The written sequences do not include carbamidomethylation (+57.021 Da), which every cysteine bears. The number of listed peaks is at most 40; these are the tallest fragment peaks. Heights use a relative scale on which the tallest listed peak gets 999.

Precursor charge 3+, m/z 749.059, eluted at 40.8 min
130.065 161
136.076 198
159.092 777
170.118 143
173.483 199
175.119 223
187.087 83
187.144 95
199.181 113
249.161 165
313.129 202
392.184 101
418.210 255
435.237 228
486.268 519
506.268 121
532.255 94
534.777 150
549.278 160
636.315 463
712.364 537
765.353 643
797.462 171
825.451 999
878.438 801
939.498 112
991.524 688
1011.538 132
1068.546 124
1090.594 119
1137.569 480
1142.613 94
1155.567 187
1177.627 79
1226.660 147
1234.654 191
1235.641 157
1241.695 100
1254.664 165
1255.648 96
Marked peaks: imm. Y (136.08), imm. W (159.09), y1 (175.12), y3-NH3 (418.21), y3 (435.24), b3 (486.27), b7++ (506.27), y4-NH3 (532.26), b8++ (534.78), y4 (549.28), y5 (636.32), b5 (712.36), y6 (765.35), b6 (825.45), y7 (878.44), y8 (991.52), b7 (1011.54), b8 (1068.55), y9 (1090.59), b9-H2O (1137.57), b9 (1155.57), y10 (1177.63), a10 (1226.66), y11 (1234.65), b10 (1254.66)
Possible peptides:
* RK[hydroxyisobutyryl]DPELWGSVLLESNPYR [very likely]
Molecular formula: C101H157N27O31
Cleavages seen: 13 of 17
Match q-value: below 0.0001
Order taken from the database: R1-D3, P4-E5, P16-Y17

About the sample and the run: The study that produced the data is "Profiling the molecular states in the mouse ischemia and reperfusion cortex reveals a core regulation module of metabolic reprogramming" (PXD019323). The sample under study is from Mus musculus. The digestion used trypsin. Spectra were recorded on Q Exactive Plus using HCD fragmentation.